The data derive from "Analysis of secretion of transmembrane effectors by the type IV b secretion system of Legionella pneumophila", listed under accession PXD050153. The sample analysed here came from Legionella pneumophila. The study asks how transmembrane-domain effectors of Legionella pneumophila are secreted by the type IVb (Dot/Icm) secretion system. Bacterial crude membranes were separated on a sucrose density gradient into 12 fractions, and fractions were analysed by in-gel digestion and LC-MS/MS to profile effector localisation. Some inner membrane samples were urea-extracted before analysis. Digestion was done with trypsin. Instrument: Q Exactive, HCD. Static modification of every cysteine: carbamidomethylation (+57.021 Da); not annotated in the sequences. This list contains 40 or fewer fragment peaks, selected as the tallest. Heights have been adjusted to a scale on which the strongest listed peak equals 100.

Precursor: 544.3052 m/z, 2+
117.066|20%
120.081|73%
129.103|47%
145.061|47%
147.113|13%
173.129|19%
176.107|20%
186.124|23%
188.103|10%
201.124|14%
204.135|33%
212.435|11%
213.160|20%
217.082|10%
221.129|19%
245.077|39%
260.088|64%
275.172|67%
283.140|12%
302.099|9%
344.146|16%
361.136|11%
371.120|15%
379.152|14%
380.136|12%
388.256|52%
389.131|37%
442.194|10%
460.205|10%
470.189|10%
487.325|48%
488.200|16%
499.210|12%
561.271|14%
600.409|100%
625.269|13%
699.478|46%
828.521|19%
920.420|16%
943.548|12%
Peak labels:
* 147.11 = y1
* 204.14 = y2
* 275.17 = y3
* 388.26 = y4
* 487.33 = y5
* 600.41 = y6
* 699.48 = y7
* 828.52 = y8
* 943.55 = y9
* 145.06 = b2
* 260.09 = b3
* 389.13 = b4
* 488.20 = b5
* 129.10 = y1-H2O
* 186.12 = y2-H2O
* 371.12 = b4-H2O
* 470.19 = b5-H2O
* 117.07 = a2
* 361.14 = a4
* 460.21 = a5
* 213.16 = internal VI
* 217.08 = internal DE-CO
* 245.08 = internal DE
* 302.10 = internal GDE
* 344.15 = internal DEV
Best match: SGDEVIVIAGK [confident, 99%]
Modifications: none; Error: +3.5 ppm; Backbone bonds with an ion: 9 of 10; Taxon: Legionella pneumophila; Neutral mass: 1086.596 Da; Stretches of unproven order: S1-G2